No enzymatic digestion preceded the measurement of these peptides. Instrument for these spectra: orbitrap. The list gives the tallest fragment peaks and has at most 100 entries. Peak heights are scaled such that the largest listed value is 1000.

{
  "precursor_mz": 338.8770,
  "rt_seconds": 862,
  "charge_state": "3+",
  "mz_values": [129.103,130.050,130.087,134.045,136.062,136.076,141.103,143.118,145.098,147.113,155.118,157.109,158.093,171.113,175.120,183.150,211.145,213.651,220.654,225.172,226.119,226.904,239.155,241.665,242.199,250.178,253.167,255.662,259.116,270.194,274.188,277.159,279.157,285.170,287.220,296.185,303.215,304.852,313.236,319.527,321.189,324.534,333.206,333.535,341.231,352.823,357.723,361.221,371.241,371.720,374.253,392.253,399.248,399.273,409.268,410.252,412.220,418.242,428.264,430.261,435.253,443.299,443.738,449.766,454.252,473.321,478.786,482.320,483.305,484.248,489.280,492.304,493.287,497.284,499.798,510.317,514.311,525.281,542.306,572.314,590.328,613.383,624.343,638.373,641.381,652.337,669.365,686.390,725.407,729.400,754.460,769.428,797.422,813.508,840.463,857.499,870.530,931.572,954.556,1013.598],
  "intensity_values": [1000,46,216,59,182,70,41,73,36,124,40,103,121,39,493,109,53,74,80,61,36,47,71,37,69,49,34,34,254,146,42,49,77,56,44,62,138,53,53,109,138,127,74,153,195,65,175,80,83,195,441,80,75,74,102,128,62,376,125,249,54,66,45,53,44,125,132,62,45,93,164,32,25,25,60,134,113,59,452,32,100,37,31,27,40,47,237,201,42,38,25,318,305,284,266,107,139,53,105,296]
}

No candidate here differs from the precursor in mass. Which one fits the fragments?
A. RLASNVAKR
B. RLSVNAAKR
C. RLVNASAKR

RLASNVAKR, listed as A. Match counts for b and y ions: 10 for A, 6 for B and 7 for C.

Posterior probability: 99%
Fragment assignments: 175.12 -> y1 | 303.22 -> y2 | 374.25 -> y3 | 473.32 -> y4 | 270.19 -> b2 | 341.23 -> b3 | 428.26 -> b4 | 542.31 -> b5 | 641.38 -> b6 | 321.19 -> b6++ | 157.11 -> y1-H2O | 158.09 -> y1-NH3 | 253.17 -> b2-NH3 | 410.25 -> b4-H2O | 525.28 -> b5-NH3 | 624.34 -> b6-NH3 | 242.20 -> a2 | 313.24 -> a3 | 514.31 -> a5 | 613.38 -> a6 | 333.21 -> precursor-NH3+++